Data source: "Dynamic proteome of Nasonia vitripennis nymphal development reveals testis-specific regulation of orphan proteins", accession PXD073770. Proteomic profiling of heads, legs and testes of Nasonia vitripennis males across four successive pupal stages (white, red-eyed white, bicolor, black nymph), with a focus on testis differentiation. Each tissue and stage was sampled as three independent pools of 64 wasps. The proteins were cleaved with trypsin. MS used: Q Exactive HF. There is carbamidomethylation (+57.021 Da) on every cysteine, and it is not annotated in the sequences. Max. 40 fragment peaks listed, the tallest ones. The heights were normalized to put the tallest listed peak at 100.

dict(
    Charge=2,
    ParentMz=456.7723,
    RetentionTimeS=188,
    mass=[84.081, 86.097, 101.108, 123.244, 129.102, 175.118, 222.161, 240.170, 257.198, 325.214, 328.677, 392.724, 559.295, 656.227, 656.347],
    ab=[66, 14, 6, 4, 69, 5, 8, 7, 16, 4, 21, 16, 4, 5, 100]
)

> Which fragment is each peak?
84.08 [immonium K-NH3] | 101.11 [a1] | 175.12 [y1] | 240.17 [b2-NH3] | 257.20 [b2] | 328.68 [y7++] | 392.72 [y8++] | 559.30 [y6] | 656.35 [y7]

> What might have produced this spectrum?
KKPGQAGAR
Confidence: 99%

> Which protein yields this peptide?
Small ribosomal subunit protein uS9m (A0A7M7LM20), residues 385 to 393.

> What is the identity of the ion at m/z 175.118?
The ion y1 accounts for m/z 175.118: the last residue (R), charge 1+.

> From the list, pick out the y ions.
y1, y6, y7 and y8.

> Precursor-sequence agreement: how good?
The calculated value is m/z 456.7723, and the resulting error is -0.1 ppm.